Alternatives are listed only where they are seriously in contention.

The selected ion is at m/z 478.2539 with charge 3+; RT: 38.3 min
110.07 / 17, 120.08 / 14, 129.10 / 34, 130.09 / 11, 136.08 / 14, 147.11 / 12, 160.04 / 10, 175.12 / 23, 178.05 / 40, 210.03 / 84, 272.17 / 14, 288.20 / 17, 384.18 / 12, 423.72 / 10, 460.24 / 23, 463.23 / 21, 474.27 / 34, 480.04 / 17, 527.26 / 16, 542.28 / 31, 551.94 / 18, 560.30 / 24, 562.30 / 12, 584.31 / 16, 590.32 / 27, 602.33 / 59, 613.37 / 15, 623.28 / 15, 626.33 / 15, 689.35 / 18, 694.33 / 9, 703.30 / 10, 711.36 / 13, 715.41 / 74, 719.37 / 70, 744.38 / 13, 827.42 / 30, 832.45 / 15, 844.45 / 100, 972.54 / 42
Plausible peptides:
- LAEM[Oxidation]KELQGEIR, 99%
Modifications: oxidation on M4; Bonds covered: 8 of 11; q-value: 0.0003; Protein: FAD/NAD(P)-binding domain-containing protein (CHLRE_12g555803v5, A0A2K3D749); Position in protein: 121-132; Precursor neutral mass: 1431.740 Da; Order taken from the database: L1-E3, G9-E10
Peak annotations: y1 175.12 | y2 288.20 | y4 474.27 | y9^2 560.30 | y5-H2O 584.31 | y5 602.33 | y6 715.41 | y7-NH3 827.42 | y7 844.45 | y8 972.54

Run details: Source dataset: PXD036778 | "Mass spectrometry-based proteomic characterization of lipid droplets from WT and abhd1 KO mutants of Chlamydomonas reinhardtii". Biological source: Chlamydomonas reinhardtii. Recorded for this sample: material: isolated lipid droplets; treatment: nitrogen starvation; genotype: abhd1-1 knockout. Proteins were digested with trypsin. MS/MS acquired on Q Exactive HF.